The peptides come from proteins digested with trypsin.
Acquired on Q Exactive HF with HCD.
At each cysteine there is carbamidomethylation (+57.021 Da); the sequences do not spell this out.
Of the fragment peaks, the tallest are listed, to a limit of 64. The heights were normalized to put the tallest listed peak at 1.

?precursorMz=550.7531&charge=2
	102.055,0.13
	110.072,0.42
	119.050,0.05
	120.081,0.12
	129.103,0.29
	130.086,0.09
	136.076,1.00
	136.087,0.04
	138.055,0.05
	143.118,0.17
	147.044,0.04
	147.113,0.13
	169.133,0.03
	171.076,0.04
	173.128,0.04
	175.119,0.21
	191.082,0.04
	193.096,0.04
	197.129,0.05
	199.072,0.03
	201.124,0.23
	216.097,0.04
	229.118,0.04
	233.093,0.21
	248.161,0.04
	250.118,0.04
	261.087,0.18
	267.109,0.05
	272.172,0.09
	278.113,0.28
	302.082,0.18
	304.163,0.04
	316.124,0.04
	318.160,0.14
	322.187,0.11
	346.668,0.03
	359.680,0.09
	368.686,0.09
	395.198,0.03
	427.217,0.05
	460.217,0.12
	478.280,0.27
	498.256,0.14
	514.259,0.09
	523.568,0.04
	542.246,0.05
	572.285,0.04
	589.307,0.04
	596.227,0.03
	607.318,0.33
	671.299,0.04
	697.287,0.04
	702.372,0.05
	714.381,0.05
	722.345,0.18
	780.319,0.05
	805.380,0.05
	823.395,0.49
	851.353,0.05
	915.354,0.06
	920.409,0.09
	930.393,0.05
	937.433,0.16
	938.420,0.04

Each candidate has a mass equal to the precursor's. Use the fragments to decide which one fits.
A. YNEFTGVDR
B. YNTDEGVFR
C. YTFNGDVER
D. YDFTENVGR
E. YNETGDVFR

Candidate B. A count of matched b and y ions gives 4 for A, 9 for B, 3 for C, 2 for D and 5 for E.

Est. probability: 0.99
Marked peaks: 175.119 y(1)+; 322.187 y(2)+; 478.280 y(4)+; 607.318 y(5)+; 304.163 y(5)++; 722.345 y(6)+; 823.395 y(7)+; 937.433 y(8)+; 278.113 b(2)+; 589.307 y(5)-H2O+; 805.380 y(7)-H2O+; 920.409 y(8)-NH3+; 460.217 y(8)-H2O++; 261.087 b(2)-NH3+; 250.118 a(2)+; 542.246 precursor-NH3++; 216.097 NT internal; 102.055 immonium E; 120.081 immonium F; 136.076 immonium Y